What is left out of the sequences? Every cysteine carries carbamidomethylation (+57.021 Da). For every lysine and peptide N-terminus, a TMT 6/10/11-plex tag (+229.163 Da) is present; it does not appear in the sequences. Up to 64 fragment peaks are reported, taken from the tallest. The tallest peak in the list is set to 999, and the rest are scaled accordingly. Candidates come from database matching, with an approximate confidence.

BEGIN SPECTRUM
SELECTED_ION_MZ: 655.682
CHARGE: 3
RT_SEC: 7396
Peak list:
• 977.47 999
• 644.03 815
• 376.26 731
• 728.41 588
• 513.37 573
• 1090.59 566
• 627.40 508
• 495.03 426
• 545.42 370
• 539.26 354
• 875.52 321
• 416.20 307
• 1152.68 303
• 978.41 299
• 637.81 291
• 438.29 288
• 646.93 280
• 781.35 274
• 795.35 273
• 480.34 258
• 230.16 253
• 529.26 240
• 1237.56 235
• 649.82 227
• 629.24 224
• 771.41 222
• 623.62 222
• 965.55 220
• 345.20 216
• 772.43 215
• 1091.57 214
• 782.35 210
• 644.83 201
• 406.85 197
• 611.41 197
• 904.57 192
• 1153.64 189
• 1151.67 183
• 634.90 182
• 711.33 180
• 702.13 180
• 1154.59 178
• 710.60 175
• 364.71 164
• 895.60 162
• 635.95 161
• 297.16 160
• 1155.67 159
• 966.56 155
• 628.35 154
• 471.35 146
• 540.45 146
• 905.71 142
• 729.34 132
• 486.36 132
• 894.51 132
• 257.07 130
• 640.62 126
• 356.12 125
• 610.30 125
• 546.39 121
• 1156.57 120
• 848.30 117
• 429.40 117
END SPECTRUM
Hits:
#1 SLDDSTELFTNHK: 99%
Mods: only the fixed ones
Explained intensity: 46%
Bond coverage: 7 of 12
Explained peaks: y1 +K 376.26, y2 +H 513.37, y3 +N 627.40, y4 +T 728.41, y4++ 364.71, y5 +F 875.52, y5++ 438.29, y6++ +L 495.03, b3 +SLD 545.42, b7 977.47, b8 +L 1090.59, b9 +F 1237.56, b12++ +TNH 795.35, b7-H2O++ 480.34, y10++ or y4-NH3 711.33, precursor-H2O+++ 649.82, b3 13C 546.39, y3 13C 628.35, y4 13C 729.34, b7 13C 978.41, b8 13C 1091.57

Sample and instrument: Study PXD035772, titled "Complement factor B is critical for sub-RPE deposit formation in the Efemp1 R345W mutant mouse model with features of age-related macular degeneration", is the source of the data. In terms of species, the sample is from Mus musculus. Protease used: trypsin. Spectra from Orbitrap Fusion Lumos, fragmentation method CID. Expect fragment mass errors of up to 0.5 m/z.